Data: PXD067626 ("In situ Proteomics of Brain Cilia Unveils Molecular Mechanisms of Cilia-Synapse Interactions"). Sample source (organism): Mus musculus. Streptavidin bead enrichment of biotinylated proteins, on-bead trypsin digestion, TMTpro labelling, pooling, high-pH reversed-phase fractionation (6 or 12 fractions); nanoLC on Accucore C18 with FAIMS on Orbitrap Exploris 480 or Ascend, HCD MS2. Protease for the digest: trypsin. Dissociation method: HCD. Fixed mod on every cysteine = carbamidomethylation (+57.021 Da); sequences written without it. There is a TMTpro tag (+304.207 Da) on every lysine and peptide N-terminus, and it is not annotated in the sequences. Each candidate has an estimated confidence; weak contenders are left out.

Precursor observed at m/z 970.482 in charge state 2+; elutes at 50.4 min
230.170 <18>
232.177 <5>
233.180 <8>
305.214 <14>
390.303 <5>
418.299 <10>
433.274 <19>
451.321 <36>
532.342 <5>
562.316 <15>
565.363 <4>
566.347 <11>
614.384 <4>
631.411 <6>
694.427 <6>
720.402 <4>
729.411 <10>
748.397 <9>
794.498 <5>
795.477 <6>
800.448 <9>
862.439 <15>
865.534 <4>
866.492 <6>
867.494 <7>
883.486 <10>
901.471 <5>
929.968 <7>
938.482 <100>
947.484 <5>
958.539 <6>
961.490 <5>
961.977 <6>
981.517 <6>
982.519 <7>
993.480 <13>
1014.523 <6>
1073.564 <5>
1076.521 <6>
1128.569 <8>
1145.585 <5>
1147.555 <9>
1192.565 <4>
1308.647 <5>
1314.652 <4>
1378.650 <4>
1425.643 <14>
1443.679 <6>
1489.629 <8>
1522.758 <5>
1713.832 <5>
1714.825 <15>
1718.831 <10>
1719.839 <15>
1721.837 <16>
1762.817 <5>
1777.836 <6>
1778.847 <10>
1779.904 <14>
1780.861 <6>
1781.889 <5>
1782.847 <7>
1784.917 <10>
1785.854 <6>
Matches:
#1 QEWNMM(ox)AYDK (prob. 99%)
Mods: oxidation on M6
Molecular formula: C73[13C]14H132N16[15N]4O25S2
Theoretical neutral mass: 1938.9465 Da
Bond coverage: 9 of 9
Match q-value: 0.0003
Protein: Actin-binding protein WASF3 (Wasf3, Q8VHI6)
Protein positions: 203-212
Residues the ladder does not order: none
Fragment matches: 451.321 y1 +K, 566.347 y2 +D, 729.411 y3 +Y, 800.448 y4 +A, 947.484 y5 +M(ox), 1192.565 y7 +NM, 1378.650 y8 +W, 433.274 b1 +Q, 562.316 b2 +E, 748.397 b3 +W, 862.439 b4 +N, 993.480 b5 +M, 883.486 y5-CH4SO, 1014.523 y6-CH4SO, 1128.569 y7-CH4SO, 1314.652 y8-CH4SO, 1076.521 b6-CH4SO, 1147.555 b7-CH4SO, 1425.643 b9-CH4SO, 720.402 a3, 938.482 parent-CH4SO(2+), 961.977 parent-NH3(2+), 305.214 cleaved tag